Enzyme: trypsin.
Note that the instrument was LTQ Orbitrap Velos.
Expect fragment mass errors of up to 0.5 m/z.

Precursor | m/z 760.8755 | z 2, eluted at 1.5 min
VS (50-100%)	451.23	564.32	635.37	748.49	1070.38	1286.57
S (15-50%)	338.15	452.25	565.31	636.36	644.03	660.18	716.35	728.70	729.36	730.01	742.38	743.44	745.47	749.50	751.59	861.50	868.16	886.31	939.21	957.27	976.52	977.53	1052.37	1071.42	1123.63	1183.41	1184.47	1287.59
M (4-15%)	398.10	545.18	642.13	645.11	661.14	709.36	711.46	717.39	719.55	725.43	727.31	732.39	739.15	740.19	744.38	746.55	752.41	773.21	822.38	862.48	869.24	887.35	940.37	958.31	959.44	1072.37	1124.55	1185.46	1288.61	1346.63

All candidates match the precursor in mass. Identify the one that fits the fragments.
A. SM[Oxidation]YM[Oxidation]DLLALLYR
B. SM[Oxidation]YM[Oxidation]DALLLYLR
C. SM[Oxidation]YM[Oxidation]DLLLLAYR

A fits best.

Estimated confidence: very strong
Matched peaks: 338.15 y2, 451.23 y3, 564.32 y4, 635.37 y5, 748.49 y6, 861.50 y7, 976.52 y8, 1123.63 y9, 1286.57 y10, 644.03 y10²⁺, 398.10 b3, 545.18 b4, 660.18 b5, 773.21 b6, 886.31 b7, 957.27 b8, 1070.38 b9, 1183.41 b10, 1346.63 b11, 642.13 b5-H2O, 1052.37 b9-H2O, 452.25 y3 isotope, 565.31 y4 isotope, 636.36 y5 isotope, 749.50 y6 isotope, 862.48 y7 isotope, 887.35 b7 isotope, 958.31 b8 isotope, 977.53 y8 isotope, 1071.42 b9 isotope, 1124.55 y9 isotope, 1184.47 b10 isotope, 1287.59 y10 isotope